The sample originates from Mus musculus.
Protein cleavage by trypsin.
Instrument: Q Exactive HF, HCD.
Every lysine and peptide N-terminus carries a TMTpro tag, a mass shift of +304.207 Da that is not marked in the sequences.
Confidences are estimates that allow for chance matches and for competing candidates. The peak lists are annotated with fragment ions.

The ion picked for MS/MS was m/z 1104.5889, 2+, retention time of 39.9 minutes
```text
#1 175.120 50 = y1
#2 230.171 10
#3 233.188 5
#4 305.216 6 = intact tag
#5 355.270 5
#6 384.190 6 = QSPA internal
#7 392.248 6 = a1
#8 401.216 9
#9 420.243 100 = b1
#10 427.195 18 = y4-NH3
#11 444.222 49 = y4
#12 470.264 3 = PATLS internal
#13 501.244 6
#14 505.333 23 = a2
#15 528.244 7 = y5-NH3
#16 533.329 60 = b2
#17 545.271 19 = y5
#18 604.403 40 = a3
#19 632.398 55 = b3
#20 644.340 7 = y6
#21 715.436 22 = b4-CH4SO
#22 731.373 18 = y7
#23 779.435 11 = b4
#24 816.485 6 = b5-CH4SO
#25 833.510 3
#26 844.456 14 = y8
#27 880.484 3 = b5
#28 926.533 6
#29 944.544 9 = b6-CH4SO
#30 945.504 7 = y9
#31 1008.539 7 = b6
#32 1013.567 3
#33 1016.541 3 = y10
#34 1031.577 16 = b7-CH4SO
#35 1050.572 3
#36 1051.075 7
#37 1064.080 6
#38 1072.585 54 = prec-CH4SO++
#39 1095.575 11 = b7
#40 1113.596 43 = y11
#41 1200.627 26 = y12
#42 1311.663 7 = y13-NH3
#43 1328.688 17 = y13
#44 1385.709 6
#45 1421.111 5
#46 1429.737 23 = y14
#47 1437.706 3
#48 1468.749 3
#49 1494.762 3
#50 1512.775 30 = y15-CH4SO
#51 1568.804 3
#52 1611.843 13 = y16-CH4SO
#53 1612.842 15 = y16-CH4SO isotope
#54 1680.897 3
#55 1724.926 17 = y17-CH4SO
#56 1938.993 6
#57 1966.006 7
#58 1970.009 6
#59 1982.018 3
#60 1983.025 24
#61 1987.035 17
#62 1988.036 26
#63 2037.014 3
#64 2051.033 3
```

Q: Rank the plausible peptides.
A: DIVM[Oxidation]TQSPATLSVTPGDR, very strong

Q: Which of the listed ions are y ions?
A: y1, y4, y5, y6, y7, y8, y9, y10, y11, y12, y13 and y14.

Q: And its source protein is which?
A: B2 12-1 anti-human butyrylcholinesterase (BChE) light chain variable region (A0A0M4KPD8), residues 1 to 18; number of other genes with the same peptide: 1.